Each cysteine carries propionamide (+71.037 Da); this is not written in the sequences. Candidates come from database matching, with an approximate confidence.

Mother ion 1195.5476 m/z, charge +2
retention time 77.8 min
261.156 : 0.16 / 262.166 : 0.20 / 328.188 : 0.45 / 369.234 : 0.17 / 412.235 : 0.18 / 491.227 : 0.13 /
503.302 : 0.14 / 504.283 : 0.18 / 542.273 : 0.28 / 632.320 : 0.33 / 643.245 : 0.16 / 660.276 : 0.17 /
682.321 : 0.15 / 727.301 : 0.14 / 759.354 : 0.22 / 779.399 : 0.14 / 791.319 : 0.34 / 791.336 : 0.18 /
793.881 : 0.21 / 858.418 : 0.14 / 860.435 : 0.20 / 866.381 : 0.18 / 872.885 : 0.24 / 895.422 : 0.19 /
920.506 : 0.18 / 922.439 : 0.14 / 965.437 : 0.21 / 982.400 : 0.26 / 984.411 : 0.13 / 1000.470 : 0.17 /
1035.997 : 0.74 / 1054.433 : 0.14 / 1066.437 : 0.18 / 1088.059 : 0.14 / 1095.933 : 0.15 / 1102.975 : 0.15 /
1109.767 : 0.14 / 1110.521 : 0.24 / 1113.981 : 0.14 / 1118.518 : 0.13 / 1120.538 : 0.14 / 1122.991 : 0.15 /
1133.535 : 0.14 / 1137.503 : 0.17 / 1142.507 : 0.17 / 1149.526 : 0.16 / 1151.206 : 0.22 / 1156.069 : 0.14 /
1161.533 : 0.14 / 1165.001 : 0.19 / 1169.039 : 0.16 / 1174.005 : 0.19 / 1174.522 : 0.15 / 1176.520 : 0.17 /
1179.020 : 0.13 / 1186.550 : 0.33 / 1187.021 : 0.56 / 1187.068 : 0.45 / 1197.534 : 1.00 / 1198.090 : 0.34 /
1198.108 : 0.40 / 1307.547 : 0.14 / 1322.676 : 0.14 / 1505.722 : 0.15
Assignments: 643.25 b(5)-NH3 | 660.28 b(5) | 682.32 y(5) | 759.35 b(6) | 858.42 b(7) | 1036.00 y(17)(2+) | 1113.98 b(18)-NH3(2+) | 1176.52 y(9) | 1186.55 p-H2O(2+) | 1187.02 p-NH3(2+)
Peptide call: [+27.9949]-QYPWGVVQVENENHCDFVK
How sure: tentative
Also possible: none in contention
Neutral mass: 2389.081 Da

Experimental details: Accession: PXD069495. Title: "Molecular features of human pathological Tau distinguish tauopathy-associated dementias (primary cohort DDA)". The sample was prepared from Homo sapiens. Experimental condition: material: cerebral cortex; clinical group: chronic traumatic encephalopathy; extract: sarkosyl-insoluble fraction. Protein cleavage by trypsin. Recorded on timsTOF Pro.